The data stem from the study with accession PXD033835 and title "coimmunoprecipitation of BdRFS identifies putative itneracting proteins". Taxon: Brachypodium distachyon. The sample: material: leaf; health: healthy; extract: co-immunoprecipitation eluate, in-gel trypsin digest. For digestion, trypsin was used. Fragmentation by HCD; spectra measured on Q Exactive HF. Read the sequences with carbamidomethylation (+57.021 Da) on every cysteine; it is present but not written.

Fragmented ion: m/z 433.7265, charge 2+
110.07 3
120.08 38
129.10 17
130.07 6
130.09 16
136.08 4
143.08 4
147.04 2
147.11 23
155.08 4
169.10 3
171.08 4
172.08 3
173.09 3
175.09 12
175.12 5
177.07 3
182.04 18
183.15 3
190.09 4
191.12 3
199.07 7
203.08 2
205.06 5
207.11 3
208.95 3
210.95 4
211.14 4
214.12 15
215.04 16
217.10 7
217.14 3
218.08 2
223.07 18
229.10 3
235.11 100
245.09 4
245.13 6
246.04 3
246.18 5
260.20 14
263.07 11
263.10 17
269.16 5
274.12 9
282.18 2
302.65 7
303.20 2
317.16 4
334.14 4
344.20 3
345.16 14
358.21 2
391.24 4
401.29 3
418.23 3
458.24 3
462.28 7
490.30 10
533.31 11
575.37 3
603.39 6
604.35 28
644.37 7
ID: DFAAAMIK (99%)
PTMs: none
Molecular formula: C39H63N9O11S
Theoretical neutral mass: 865.4368 Da
Explained intensity: 58%
Cleavages seen: 6 of 7
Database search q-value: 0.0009
Interpreted peaks: 235.11 = a2, 120.08 = immonium F, 604.35 = y6, 147.11 = y1, 263.10 = b2, 129.10 = y1-H2O, 130.09 = y1-NH3, 214.12 = AAA internal, 260.20 = y2, 345.16 = AAAM internal, 533.31 = y5, 274.12 = AAM internal, 462.28 = y4, 245.09 = b2-H2O, 391.24 = y3, 143.08 = AA internal, 334.14 = b3, 203.08 = AM internal